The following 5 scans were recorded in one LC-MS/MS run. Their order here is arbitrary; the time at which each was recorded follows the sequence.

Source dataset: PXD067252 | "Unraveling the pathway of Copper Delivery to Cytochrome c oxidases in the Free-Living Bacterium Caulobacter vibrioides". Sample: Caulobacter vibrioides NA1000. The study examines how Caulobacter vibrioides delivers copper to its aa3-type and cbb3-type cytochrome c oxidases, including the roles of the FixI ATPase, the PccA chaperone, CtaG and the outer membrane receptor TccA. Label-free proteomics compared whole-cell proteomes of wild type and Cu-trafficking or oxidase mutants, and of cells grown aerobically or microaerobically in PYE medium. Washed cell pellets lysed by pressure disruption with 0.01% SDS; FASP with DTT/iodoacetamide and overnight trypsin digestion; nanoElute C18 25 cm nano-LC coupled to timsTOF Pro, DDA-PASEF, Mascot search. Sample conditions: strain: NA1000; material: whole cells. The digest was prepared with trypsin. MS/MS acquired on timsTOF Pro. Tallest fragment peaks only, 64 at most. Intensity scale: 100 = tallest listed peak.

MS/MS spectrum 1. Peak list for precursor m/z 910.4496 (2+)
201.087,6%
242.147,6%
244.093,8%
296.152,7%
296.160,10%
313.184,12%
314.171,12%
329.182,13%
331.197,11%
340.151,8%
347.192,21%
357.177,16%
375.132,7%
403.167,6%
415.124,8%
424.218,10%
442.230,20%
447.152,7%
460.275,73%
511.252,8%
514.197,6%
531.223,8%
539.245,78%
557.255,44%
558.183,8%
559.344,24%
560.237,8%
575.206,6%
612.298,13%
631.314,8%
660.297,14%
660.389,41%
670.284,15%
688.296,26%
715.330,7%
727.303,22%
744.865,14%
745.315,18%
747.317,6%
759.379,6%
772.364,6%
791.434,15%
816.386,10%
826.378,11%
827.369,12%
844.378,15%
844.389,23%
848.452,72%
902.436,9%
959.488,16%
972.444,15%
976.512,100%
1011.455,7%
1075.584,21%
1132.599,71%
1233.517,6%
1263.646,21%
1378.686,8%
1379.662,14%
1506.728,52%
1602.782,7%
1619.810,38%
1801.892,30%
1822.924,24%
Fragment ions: 201.09 [b2] | 244.09 [int. QD] | 296.16 [b3-H2O] | 314.17 [b3] | 329.18 [y3-H2O] | 347.19 [y3] | 357.18 [int. LQD] | 375.13 [int. QDM] | 403.17 [int. DMGV] | 424.22 [b4-H2O] | 442.23 [b4] | 460.28 [y4] | 539.25 [b5-H2O] | 557.26 [b5] | 559.34 [y5] | 660.30 [a6] | 660.39 [y6] | 670.28 [b6-H2O] | 688.30 [b6] | 727.30 [b7-H2O] | 744.87 [y14-H2O^2] | 745.32 [b7] | 791.43 [y7] | 816.39 [a8] | 826.38 [b8-H2O] | 844.39 [b8] | 848.45 [y8] | 959.49 [y9-NH3] | 972.44 [b9] | 976.51 [y9] | 1011.46 [b10-H2O] | 1075.58 [y10] | 1132.60 [y11] | 1263.65 [y12] | 1506.73 [y14] | 1619.81 [y15]
Candidate peptides:
1. EALQDMGVQGMTVLEAK - high
Retention time: 39.7 min

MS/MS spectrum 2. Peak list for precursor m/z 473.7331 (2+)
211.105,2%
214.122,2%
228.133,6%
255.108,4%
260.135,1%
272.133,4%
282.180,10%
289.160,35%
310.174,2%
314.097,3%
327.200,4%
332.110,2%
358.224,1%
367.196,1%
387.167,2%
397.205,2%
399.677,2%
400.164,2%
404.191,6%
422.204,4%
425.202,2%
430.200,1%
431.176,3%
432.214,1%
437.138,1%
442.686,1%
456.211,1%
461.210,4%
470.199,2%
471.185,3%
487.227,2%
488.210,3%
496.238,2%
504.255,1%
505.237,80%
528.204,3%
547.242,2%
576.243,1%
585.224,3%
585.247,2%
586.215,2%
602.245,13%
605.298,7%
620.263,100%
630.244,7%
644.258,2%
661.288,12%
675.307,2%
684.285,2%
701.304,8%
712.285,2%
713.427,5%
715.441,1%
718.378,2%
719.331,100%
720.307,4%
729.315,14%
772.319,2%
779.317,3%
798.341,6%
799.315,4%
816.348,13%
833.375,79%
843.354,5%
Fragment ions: 211.11 [b2-NH3] | 228.13 [b2] | 272.13 [y2-NH3] | 289.16 [y2] | 310.17 [b3-NH3] | 314.10 [int. DTD-H2O] | 327.20 [b3] | 332.11 [int. DTD] | 387.17 [y3-NH3] | 404.19 [y3] | 425.20 [b4-NH3] | 431.18 [int. VDTD] | 487.23 [y4-H2O] | 488.21 [y4-NH3] | 505.24 [y4] | 602.25 [y5-H2O] | 620.26 [y5] | 719.33 [y6] | 816.35 [y7-NH3] | 833.38 [y7]
Candidate peptides:
1. INVDTDNR - high
Retention time: 16.3 min

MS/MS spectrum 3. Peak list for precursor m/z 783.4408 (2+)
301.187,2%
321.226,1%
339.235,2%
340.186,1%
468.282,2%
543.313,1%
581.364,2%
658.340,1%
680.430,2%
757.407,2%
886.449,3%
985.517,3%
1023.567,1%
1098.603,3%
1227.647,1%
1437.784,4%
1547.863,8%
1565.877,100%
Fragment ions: 301.19 [y3] | 321.23 [b3-H2O] | 339.24 [b3] | 340.19 [int. PLE] | 468.28 [b4] | 543.31 [y5] | 581.36 [b5] | 658.34 [y6] | 680.43 [b6] | 757.41 [y7] | 886.45 [y8] | 985.52 [y9] | 1023.57 [b9] | 1098.60 [y10] | 1227.65 [y11] | 1437.78 [y13] | 1565.88 [prec]
Candidate peptides:
1. KPLEIVEVDLEGPK - high
Retention time: 36.7 min

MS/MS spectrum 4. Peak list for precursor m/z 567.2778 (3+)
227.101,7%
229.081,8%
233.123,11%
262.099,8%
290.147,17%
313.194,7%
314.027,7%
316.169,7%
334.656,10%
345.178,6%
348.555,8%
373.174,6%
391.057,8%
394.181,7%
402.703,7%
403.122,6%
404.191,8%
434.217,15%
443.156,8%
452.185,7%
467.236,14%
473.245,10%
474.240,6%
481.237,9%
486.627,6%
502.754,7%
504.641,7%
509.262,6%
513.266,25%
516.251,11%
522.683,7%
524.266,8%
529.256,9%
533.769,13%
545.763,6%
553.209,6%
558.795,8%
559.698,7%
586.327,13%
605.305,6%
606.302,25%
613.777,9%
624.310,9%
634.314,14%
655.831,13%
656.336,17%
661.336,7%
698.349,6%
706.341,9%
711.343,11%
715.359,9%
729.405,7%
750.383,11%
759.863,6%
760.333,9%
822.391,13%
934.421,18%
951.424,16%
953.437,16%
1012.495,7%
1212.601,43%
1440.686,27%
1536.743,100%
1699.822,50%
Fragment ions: 290.15 [y2] | 345.18 [int. TKD] | 402.70 [y7-H2O^2] | 516.25 [y4-NH3] | 606.30 [y10^2] | 634.31 [y5] | 655.83 [y11^2] | 656.34 [y11^2 M+1] | 711.34 [y12-H2O^2] | 715.36 [int. PEVFIE] | 759.86 [y13-H2O^2] | 822.39 [y7] | 934.42 [y8-NH3] | 951.42 [y8] | 1536.74 [y13] | 1699.82 [prec]
Candidate peptides:
1. YPEVFIETSTKDDR - high
Retention time: 32.0 min

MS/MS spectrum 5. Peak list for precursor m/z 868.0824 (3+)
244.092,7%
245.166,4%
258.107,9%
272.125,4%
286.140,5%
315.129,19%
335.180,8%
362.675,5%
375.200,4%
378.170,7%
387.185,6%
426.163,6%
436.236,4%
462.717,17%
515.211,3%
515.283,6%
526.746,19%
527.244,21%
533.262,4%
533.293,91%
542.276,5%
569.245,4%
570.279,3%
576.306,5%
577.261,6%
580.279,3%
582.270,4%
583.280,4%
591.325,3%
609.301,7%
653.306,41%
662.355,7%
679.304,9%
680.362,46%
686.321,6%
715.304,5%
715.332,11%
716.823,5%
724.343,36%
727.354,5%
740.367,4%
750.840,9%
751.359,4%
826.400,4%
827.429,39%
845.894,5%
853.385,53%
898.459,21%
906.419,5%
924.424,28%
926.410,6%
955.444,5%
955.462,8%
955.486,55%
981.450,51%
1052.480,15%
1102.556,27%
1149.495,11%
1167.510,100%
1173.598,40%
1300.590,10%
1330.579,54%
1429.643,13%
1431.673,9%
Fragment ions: 244.09 [int. GAD] | 258.11 [int. EAG] | 272.13 [int. EAA] | 286.14 [int. PTS] | 315.13 [int. AGAD] | 362.68 [b7^2] | 375.20 [int. VAFG] | 387.19 [int. PTST] | 436.24 [y4] | 462.72 [b9^2] | 515.28 [y5-H2O] | 526.75 [b11^2] | 527.24 [b11^2 M+1] | 533.29 [y5] | 582.27 [b5] | 653.31 [b6] | 662.36 [y6-H2O] | 680.36 [y6] | 715.33 [b14^2] | 724.34 [b7] | 750.84 [b15^2] | 827.43 [y7] | 853.39 [b8] | 898.46 [y8] | 906.42 [b9-H2O] | 924.42 [b9] | 955.49 [y9] | 981.45 [b10] | 1052.48 [b11] | 1102.56 [y10] | 1149.50 [b12-H2O] | 1167.51 [b12] | 1173.60 [y11] | 1330.58 [b13] | 1429.64 [b14]
Candidate peptides:
1. HLAMEAAEAGADYVAFGAFFPTSTK - high
Retention time: 45.6 min